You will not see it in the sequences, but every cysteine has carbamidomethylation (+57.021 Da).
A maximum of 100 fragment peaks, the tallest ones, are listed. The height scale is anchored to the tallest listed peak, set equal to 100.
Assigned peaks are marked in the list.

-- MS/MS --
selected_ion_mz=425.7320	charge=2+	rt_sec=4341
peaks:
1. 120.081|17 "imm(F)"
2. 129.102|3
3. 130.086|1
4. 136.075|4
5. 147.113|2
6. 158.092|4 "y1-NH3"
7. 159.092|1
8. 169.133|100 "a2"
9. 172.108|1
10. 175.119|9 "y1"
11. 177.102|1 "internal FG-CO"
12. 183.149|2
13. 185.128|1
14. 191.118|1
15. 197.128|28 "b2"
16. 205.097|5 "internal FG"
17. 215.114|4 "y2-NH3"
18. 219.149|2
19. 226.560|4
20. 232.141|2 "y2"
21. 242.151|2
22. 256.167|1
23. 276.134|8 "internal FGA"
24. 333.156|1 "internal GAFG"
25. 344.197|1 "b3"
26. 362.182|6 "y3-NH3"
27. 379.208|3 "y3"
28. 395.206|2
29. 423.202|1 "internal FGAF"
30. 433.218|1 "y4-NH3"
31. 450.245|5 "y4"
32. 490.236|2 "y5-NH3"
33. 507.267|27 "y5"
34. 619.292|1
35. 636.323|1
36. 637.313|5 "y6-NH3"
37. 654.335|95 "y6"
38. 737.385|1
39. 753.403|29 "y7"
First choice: PVFGAFGR
P(correct): 99%
PTMs: none
Molecular formula: C41H59N11O9
Calculated monoisotopic mass: 849.4497 Da
Bond coverage: 7 of 7
Protein match: Glycosyltransferase (Ferpe_0109, H9U9S8)
Taxon: Fervidobacterium pennivorans
Precursor neutral mass: 849.449 Da
Stretches of unproven order: none

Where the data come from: Taxon: Fervidobacterium pennivorans DSM 9078. The sample: strain: DSM 9078; genome: CP003260. The digestion used trypsin. Instrument for these spectra: Orbitrap Exploris 480.